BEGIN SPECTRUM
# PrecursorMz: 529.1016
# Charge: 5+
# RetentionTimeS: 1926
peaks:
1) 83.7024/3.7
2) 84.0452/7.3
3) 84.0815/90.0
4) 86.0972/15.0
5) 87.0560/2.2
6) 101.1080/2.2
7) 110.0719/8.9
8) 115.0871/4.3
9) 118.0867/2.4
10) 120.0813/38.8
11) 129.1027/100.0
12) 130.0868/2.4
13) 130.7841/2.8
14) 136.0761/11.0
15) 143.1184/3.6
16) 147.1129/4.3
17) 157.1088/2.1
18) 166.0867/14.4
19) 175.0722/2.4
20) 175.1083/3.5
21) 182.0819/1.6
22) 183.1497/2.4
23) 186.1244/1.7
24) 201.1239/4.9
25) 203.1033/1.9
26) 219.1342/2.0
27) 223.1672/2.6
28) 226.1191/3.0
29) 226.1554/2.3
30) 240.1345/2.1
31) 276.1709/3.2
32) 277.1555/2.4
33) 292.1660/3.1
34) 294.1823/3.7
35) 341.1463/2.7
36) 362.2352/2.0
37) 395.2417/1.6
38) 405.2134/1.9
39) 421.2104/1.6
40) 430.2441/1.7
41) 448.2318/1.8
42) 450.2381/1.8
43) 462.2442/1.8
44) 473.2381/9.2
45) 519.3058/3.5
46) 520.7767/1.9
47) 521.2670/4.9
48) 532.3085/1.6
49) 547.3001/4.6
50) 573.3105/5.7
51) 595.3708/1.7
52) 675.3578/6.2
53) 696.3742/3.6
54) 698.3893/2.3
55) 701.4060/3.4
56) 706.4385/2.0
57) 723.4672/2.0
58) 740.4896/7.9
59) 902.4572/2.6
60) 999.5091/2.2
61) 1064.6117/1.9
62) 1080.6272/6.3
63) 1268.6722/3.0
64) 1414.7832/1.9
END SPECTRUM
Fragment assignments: y1+ 166.0867, y2+ 294.1823, y5+ 698.3893, b2++ 129.1027, b6+ 740.4896, b9+ 1080.6272, y2-H2O+ 276.1709, y2-NH3+ 277.1555, b6-NH3+ 723.4672, b6-NH3++ 362.2352, b9-NH3++ 532.3085, a1+ 101.1080, internal QP 226.1191, internal KY 292.1660, internal PQD 341.1463, internal KEF 405.2134, internal YKE 421.2104, Imm-E-H2O 84.0452, Imm-K-NH3 84.0815, Imm-F 120.0813, Imm-Y 136.0761
Proposed sequence: KKRKAQPQDSRGGSKKYKEFKF
Posterior probability: 0.90
Formula: C118H193N37O32 | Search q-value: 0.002 | Protein: Splicing factor 3B subunit 2 (SF3B2, Q13435) | Residues: 874-895 | Order taken from the database: R3-Q6, P7-D9, S10-Y17, K18-F20

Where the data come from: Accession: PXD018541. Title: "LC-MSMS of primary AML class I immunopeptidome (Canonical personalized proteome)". Organism of origin: Homo sapiens. Sample conditions: material: leukemic blasts; clinical group: acute myeloid leukemia; extract: MHC class I peptides. Digestion enzyme: none used. Instrument of acquisition: Q Exactive HF.